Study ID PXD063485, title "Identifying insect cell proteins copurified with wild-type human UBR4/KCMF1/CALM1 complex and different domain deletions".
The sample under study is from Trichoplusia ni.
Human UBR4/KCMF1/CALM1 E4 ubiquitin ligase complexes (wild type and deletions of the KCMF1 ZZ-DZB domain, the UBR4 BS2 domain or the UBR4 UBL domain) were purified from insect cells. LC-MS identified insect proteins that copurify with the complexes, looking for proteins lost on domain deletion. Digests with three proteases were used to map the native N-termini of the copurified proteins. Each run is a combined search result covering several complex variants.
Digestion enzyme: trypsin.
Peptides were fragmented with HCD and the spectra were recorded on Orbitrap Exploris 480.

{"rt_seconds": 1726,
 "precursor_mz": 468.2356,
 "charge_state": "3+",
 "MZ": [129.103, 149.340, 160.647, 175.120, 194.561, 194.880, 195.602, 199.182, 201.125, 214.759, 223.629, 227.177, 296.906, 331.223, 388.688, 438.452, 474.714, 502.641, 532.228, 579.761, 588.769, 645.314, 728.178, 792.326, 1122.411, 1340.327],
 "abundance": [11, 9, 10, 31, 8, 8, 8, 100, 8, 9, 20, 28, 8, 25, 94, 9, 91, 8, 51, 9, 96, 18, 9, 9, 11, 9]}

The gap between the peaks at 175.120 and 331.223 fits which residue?
Delta = 156.103; match: arginine (R) (residue mass 156.101).

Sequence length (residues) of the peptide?
13 residues.

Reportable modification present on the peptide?
No, none to report.

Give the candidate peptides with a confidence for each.
LLIDGDGTGDDRR
Match probability: 0.99

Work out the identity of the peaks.
175.120 y1 +R
331.223 y2 +R
223.629 y3++ +D
388.688 y7++
474.714 y9++ +GD
532.228 y10++ +D
588.769 y11++ +I
645.314 y12++ +L
227.177 b2 +LL
579.761 y11-H2O++
199.182 a2

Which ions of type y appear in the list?
y1, y2, y3, y7, y9, y10, y11 and y12.

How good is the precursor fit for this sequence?
m/z (calc) = 468.2355; error = +0.1 ppm.